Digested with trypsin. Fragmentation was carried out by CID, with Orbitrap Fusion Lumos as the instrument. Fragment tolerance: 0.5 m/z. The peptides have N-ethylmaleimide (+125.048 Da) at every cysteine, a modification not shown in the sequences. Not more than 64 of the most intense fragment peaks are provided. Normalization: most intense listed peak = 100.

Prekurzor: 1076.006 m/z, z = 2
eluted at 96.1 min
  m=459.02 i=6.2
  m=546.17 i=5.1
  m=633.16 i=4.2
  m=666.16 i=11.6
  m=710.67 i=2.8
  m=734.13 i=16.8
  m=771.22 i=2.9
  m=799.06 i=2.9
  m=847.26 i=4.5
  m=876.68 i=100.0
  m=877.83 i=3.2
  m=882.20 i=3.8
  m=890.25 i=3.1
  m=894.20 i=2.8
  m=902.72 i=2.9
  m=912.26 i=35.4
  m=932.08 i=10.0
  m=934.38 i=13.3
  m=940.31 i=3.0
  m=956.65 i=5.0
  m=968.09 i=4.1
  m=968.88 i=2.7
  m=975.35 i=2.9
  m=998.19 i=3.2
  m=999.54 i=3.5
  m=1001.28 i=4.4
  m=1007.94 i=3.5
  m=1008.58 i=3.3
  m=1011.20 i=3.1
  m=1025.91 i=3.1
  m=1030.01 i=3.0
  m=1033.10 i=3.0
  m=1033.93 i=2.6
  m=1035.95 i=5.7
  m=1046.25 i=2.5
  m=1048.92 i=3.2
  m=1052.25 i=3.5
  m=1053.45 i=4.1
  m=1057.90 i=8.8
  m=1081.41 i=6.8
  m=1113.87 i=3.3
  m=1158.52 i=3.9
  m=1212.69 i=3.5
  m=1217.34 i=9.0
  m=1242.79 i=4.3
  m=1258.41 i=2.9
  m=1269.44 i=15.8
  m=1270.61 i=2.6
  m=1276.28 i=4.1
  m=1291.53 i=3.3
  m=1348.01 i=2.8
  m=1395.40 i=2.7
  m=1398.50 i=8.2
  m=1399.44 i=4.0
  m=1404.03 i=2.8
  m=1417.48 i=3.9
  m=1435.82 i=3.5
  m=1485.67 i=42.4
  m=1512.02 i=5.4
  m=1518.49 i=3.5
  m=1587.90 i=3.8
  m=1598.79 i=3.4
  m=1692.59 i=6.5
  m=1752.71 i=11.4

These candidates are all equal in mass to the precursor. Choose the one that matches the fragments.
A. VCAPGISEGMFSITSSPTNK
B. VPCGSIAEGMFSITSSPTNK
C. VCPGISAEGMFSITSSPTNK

A: VCAPGISEGMFSITSSPTNK. b and y ions with a match: 21 for A, 15 for B and 16 for C.

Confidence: 99%
Assigned peaks: y4 at 459.02; y5 at 546.17; y6 at 633.16; y7 at 734.13; y8 at 847.26; y9 at 934.38; y10 at 1081.41; y12 at 1269.44; y13 at 1398.50; y14 at 1485.67; y17 at 1752.71; y17++ at 876.68; y18++ at 912.26; b6 at 666.16; b8 at 882.20; b11 at 1217.34; b13 at 1417.48; b14 at 1518.49; b16 at 1692.59; b10-H2O at 1052.25; y12 isotope at 1270.61